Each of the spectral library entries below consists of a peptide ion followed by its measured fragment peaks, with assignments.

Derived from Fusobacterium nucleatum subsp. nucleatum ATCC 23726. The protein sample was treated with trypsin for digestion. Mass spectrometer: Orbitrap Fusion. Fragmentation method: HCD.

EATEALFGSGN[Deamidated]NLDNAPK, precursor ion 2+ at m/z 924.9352
155.082 18
173.092 38 a2
173.447 13
173.457 25
175.119 18
183.077 33 b2-H2O
201.087 59 b2
213.087 15 int TE-H2O
231.098 32 int TE
234.124 13
237.124 13
243.134 14
244.166 61 y2
265.119 13
266.114 24
284.124 57 b3-H2O
284.172 15
299.172 14
302.135 75 b3
314.172 21 int EAL
315.203 18 y3
355.162 13
373.173 22 int ATEA
395.157 30
413.168 32 b4-H2O
429.246 49 y4
441.717 21
443.178 19
447.188 12
466.194 34
470.251 16
484.205 51 b5-H2O
502.216 24 b5
540.286 13
544.274 24 y5
556.263 16
597.289 21 b6-H2O
599.299 13
602.327 26
622.789 16
632.326 18
657.358 19 y6
717.354 15
736.324 12
771.401 64 y7
785.373 16
815.453 31
818.402 26
844.345 13
882.427 69
886.425 16 y8
886.495 12
943.450 31 y9
965.469 16
983.477 18
1030.481 30 y10
1070.481 20 y11-NH3
1087.502 100 y11
1217.566 14
1234.573 76 y12
1312.678 41
1347.659 20 y13
1426.780 72
1458.654 15
Confidence: very likely, 90%
Not ruled out: EATEALFGSGNN[Deamidated]LDNAPK: long shot, 5%

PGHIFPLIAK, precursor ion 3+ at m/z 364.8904
110.071 64 H immonium
120.081 100 F immonium
120.085 1
129.102 21 y1-H2O
130.086 16 y1-NH3
132.577 2
136.076 2
138.066 8
139.087 2
146.574 1 b3++
147.113 23 y1
157.134 3 int IA-CO
167.093 3 int GH-CO
173.451 6
175.119 1
178.061 2
178.134 2
179.093 1
183.113 1
183.149 37 int PL-CO
185.129 2 int IA
195.088 8 int GH
199.181 7 int LI-CO
200.140 5 y2-H2O
201.124 2 y2-NH3
205.072 2
211.144 48 int PL
212.118 1
217.134 2 int FP-CO
218.150 29 y2
223.083 4
223.156 7 int HI-CO
227.176 4 int LI
245.129 2 int FP
248.151 2
251.151 4 int HI
257.129 1
262.653 6
264.146 4 a3
271.190 2 y5++
274.130 2 b3-H2O
282.181 2
292.141 82 b3
308.172 4 int GHI
324.229 11 int PLI
331.235 12 y3
336.167 6
358.214 1 int IFP
359.220 2 p-NH3+++
367.271 1
377.230 14 a4
380.208 1
389.194 3
394.188 3
395.266 3 int PLIA
405.225 13 b4
411.215 1
439.210 2
444.319 5 y4
474.285 1
502.278 2
524.299 4 a5
541.371 4 y5
552.293 8 b5
Confidence: near certain, 99%